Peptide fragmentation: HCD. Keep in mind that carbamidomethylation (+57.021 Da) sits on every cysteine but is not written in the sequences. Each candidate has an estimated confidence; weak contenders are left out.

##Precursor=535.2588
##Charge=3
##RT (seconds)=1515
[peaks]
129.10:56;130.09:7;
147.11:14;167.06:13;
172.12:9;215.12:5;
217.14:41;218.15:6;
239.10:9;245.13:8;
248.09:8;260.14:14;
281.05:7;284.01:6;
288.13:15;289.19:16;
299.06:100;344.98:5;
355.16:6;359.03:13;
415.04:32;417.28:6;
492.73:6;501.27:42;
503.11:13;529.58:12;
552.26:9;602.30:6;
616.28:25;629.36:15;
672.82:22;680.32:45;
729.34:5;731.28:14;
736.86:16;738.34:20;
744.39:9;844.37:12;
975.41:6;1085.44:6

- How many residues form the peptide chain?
  Its length is 15 residues.

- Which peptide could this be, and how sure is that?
  KMLGGDEEKDPDAAK, probability 95%

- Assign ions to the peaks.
  129.10 -> y1-H2O, 501.27 -> y5, 616.28 -> y12^2, 672.82 -> y13^2, 738.34 -> y14^2, 289.19 -> y3, 147.11 -> y1, 260.14 -> b2, 529.58 -> prec-NH3^3, 744.39 -> y7, 552.26 -> b10^2, 130.09 -> y1-NH3, 355.16 -> internal-PDAA, 218.15 -> y2, 602.30 -> b6, 492.73 -> y9-H2O^2, 729.34 -> b14^2

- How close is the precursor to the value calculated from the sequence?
  A theoretical m/z of 535.2593 puts the error at -0.9 ppm.

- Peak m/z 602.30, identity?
  m/z 602.30 corresponds to b6, i.e. the first 6 residues (KMLGGD), charge 1+.

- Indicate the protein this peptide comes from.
  Complexin-1 (CPLX1, O14810), residues 18 to 32.